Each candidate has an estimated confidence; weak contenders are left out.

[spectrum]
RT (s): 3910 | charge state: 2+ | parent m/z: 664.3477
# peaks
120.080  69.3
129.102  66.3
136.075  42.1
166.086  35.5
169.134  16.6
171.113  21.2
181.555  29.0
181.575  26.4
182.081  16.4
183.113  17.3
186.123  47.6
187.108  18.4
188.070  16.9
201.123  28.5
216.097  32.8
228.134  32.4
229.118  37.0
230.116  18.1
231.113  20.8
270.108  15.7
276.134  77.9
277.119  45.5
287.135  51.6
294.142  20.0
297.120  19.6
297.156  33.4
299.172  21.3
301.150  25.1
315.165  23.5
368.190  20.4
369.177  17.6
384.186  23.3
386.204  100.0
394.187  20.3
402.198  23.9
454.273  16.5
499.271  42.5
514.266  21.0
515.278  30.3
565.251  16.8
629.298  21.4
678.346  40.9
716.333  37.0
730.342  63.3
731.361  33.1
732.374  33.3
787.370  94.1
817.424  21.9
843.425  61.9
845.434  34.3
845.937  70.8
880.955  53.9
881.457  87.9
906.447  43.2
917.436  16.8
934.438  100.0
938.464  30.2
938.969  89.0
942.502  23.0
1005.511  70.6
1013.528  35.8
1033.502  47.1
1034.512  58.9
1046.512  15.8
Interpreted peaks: {"immonium F": 120.080, "immonium Y": 136.075, "y1": 166.086, "b2": 187.108, "int(SQA)": 287.135, "b3-H2O": 297.156, "int(QAV)": 299.172, "int(DGK)": 301.150, "b3": 315.165, "b4-H2O": 368.190, "b4-NH3": 369.177, "b4": 386.204, "int(TDGK)": 402.198, "y4": 514.266, "y5": 629.298, "y6": 730.342, "y7": 843.425, "y8": 942.502, "y9": 1013.528}
Proposed peptides: {"VSQAVITDGKYF": 0.99}
Modifications: none | Chemical formula: C61H94N14O19 | Precursor error: -0.8 ppm | Bonds covered: 8 of 11 | Protein match: Large ribosomal subunit protein mL65 (MRPS30, Q9NP92) | Position in protein: 356-367 | Observed mass: 1326.681 Da | Stretches of unproven order: V1-S2, G9-Y11

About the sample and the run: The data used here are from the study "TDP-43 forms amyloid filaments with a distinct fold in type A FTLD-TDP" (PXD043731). Sampled organism(s): Homo sapiens. Protein digestion was performed with chymotrypsin. The spectra come from Orbitrap Eclipse, and fragmentation was by HCD.